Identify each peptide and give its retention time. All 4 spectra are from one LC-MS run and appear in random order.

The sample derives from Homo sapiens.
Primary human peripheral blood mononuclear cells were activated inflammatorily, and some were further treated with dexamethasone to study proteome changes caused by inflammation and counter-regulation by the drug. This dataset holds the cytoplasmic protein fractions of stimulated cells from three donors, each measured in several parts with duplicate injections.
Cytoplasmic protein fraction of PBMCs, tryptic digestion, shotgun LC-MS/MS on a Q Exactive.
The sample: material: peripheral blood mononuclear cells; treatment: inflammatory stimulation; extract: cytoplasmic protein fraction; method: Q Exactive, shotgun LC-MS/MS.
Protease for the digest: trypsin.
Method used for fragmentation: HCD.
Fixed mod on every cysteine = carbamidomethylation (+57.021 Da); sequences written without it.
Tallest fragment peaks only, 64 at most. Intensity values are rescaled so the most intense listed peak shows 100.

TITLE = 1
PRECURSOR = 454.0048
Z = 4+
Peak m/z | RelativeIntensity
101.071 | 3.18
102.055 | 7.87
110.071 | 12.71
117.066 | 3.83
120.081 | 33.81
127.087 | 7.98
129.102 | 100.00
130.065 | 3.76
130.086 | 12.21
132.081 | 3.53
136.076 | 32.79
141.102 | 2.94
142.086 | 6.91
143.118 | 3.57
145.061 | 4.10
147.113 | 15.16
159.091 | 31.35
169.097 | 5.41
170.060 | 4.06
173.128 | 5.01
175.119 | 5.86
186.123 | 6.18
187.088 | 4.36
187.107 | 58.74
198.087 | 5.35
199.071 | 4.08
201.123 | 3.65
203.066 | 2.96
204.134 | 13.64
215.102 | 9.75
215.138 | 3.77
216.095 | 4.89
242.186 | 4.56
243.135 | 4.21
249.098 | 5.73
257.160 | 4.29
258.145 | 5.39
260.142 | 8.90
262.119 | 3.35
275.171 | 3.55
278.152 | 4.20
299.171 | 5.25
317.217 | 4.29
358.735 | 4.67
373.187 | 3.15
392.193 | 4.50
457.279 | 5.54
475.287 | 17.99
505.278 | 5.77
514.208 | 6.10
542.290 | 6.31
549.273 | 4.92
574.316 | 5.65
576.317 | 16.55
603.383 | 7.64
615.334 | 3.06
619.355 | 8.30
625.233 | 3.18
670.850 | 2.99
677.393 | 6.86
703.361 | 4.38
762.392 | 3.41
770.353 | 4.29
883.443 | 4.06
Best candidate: DVLKQHFNDLKGTLGK
Certainty: 99%
Runners-up: none
Fragment annotation:
101.071 imm(Q)
110.071 imm(H)
120.081 imm(F)
129.102 y1-18
130.086 y1-17
147.113 y1
186.123 y2-18
187.107 a2
201.123 y4-17(2+)
204.134 y2
215.102 b2
317.217 y3
358.735 y7(2+)
457.279 y5-18
475.287 y5
549.273 b9(2+)
603.383 y6
615.334 y11(2+)
670.850 y12-17(2+)
RT (min): 64.2

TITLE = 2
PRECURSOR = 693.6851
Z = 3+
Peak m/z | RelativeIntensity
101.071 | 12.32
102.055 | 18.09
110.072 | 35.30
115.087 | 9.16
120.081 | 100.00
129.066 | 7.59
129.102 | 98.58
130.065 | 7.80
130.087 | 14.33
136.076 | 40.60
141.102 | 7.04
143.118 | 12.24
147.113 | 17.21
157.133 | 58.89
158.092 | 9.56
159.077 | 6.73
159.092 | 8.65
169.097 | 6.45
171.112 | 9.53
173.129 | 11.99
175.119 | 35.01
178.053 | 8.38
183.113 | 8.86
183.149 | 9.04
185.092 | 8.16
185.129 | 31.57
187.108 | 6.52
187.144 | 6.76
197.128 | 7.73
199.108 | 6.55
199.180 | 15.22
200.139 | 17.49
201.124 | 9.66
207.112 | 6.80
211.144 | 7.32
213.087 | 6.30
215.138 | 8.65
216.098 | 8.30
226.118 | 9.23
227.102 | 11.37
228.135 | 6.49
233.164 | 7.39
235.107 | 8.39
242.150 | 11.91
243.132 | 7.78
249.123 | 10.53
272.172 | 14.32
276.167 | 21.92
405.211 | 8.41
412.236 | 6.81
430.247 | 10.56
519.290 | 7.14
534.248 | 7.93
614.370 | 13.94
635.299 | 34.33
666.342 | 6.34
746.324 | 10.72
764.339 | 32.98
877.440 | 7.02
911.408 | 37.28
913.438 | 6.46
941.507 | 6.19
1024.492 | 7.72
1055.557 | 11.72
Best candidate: ALGMKLPETNLFETEETR
Certainty: 99%
Runners-up: none
Fragment annotation:
102.055 imm(E)
120.081 imm(F)
143.118 int. LG-28
157.133 a2
158.092 y1-17
171.112 int. LG
175.119 y1
183.149 int. LP-28
185.129 b2
199.108 int. PE-28
200.139 int. NL-28
211.144 int. LP
216.098 int. TN
227.102 int. PE
228.135 int. NL
242.150 b3
276.167 y2
405.211 y3
430.247 int. LGMK
534.248 y4
614.370 b6
635.299 y5
746.324 y6-18
764.339 y6
911.408 y7
941.507 b9
1024.492 y8
1055.557 b10
RT (min): 145.3

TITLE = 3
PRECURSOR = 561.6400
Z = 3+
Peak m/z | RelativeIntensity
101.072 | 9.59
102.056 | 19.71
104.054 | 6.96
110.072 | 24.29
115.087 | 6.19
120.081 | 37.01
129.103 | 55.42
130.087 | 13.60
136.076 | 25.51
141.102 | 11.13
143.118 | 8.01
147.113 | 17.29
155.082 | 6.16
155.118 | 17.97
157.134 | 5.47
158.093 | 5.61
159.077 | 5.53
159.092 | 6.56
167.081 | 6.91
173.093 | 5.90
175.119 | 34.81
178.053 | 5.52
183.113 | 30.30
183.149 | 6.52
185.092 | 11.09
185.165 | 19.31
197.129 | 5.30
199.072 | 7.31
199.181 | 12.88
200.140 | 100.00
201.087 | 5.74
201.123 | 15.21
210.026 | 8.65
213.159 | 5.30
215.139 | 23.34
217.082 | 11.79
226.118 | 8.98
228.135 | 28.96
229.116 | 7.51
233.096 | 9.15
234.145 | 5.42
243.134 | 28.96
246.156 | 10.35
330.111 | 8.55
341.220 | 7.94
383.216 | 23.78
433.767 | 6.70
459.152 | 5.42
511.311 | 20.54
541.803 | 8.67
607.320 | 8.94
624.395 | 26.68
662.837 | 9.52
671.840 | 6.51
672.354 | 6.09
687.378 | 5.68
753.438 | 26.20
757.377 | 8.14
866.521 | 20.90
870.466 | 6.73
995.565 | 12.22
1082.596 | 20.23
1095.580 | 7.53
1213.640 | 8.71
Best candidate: NLIEMSELEIKHAR
Certainty: 90%
Runners-up: none
Fragment annotation:
102.056 imm(E)
104.054 imm(M)
110.072 imm(H)
158.093 y1-17
175.119 y1
199.072 int. SE-18
200.140 a2
215.139 int. IE-28
217.082 int. SE
228.135 b2
243.134 int. IE
246.156 y2
341.220 b3
383.216 y3
433.767 y7(2+)
511.311 y4
541.803 y9(2+)
607.320 y10(2+)
624.395 y5
662.837 y11-18(2+)
671.840 y11(2+)
753.438 y6
866.521 y7
995.565 y8
1082.596 y9
1213.640 y10
RT (min): 92.4

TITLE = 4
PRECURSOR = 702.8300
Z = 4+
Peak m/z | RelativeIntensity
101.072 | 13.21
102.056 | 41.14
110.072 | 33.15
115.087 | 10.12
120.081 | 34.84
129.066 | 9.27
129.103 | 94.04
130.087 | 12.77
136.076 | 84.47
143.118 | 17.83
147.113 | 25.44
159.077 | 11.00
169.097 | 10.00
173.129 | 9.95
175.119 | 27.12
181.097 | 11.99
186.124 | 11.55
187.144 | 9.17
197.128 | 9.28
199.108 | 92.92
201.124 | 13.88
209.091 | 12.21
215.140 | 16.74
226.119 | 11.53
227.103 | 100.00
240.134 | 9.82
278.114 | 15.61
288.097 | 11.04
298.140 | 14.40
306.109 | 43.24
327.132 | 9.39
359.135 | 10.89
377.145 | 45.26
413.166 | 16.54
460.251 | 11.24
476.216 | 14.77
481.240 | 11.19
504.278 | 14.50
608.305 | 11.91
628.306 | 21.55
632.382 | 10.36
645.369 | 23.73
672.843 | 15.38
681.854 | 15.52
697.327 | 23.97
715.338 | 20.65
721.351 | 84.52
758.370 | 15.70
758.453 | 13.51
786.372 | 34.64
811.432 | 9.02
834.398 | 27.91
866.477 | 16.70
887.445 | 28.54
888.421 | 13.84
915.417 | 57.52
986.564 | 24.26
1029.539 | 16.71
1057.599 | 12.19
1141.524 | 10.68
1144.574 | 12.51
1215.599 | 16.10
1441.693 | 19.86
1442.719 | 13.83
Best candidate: DRVAGESAEPEPEPEADYYAKEVTR
Certainty: 99%
Runners-up: none
Fragment annotation:
102.056 imm(E)
136.076 imm(Y)
175.119 y1
298.140 int. AEP
413.166 int. PEAD
481.240 y12(3+)
504.278 y4
608.305 y10(2+)
628.306 b6
632.382 y5
697.327 b7-18
715.338 b7
721.351 y12(2+)
786.372 b8
834.398 y14(2+)
866.477 y7
915.417 b9
1029.539 y8
1141.524 b11
1144.574 y9
1215.599 y10
1441.693 y12
RT (min): 79.2